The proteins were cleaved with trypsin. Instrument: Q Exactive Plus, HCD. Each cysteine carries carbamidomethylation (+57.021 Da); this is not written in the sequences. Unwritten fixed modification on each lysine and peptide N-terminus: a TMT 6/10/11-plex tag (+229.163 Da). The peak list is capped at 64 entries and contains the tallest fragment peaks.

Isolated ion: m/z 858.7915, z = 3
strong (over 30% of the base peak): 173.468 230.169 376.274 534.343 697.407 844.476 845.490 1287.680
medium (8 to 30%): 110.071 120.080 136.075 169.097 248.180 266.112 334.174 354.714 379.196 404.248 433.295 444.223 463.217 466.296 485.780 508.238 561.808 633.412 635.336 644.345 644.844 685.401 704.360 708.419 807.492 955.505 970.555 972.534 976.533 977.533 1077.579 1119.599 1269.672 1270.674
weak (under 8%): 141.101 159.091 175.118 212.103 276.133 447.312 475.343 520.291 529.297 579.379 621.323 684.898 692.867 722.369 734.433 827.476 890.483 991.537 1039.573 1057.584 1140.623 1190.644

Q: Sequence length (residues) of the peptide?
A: Length: 18 residues.

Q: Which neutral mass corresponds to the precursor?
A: That works out to 2573.353 Da: (m/z − 1.00728) × 3.

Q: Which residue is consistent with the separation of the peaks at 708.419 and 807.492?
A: The match is valine (V): gap 99.073, residue mass 99.068.

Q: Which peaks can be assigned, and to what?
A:
- 376.274: y1
- 433.295: y2
- 534.343: y3
- 697.407: y4
- 844.476: y5
- 972.534: y6
- 1119.599: y7
- 1190.644: y8
- 466.296: b2
- 579.379: b3
- 708.419: b4
- 354.714: b4^2
- 807.492: b5
- 404.248: b5^2
- 970.555: b6
- 485.780: b6^2
- 1057.584: b7
- 529.297: b7^2
- 1287.680: b9
- 644.345: b9^2
- 692.867: b10^2
- 955.505: y6-NH3
- 1270.674: y9-NH3
- 1039.573: b7-H2O
- 520.291: b7-H2O^2
- 1140.623: b8-H2O
- 1269.672: b9-H2O
- 635.336: b9-H2O^2
- 141.101: internal PA-CO
- 169.097: internal PA
- 276.133: internal FQ
- 444.223: internal PAFQ
- 110.071: imm. H
- 120.080: imm. F
- 136.075: imm. Y
- 230.169: cleaved tag
- 644.844: b9^2 isotope

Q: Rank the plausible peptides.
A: VHLEVYSTEPAFQFYTGK (confidence 99%)

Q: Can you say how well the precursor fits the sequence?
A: The error is -1.7 ppm, given a calculated m/z of 858.7930.